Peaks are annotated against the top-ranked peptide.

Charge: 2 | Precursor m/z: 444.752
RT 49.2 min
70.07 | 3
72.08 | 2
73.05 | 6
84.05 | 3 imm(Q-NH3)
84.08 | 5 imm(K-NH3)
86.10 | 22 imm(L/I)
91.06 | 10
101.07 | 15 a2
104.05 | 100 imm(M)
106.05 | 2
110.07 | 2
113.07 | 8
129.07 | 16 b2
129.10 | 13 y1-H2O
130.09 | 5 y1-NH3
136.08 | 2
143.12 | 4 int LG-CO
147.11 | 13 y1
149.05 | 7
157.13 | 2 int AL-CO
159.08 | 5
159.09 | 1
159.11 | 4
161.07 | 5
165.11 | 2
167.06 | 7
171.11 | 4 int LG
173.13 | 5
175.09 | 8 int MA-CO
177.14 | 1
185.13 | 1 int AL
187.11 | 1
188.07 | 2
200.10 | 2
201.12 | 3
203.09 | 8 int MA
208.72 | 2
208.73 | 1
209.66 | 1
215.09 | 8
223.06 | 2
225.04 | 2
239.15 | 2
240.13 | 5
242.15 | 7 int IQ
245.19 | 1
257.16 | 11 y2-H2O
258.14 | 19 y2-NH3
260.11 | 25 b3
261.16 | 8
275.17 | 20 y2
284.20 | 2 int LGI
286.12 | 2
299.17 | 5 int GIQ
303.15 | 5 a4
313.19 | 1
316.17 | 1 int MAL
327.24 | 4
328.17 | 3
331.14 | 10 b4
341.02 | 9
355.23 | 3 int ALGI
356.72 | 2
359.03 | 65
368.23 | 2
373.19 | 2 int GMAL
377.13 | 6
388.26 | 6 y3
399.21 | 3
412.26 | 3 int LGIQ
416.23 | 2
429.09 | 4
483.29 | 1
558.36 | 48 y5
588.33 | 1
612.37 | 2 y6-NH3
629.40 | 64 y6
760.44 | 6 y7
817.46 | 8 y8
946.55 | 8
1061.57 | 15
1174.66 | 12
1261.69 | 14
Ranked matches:
  AGMALGIQK 99%
Modifications: none
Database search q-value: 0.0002
Source protein: Protein YIF1A (YIF1A, O95070)
Position in protein: 153-161
Organism: Homo sapiens
Precursor neutral mass: 887.489 Da

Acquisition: The analysed material came from Homo sapiens. Sample details: material: lung tumor tissue; clinical group: non-small cell lung carcinoma; extract: MHC class I immunoprecipitation (W6/32), eluted peptides. No protease digestion was performed before the peptides were measured. For these measurements the instrument was orbitrap.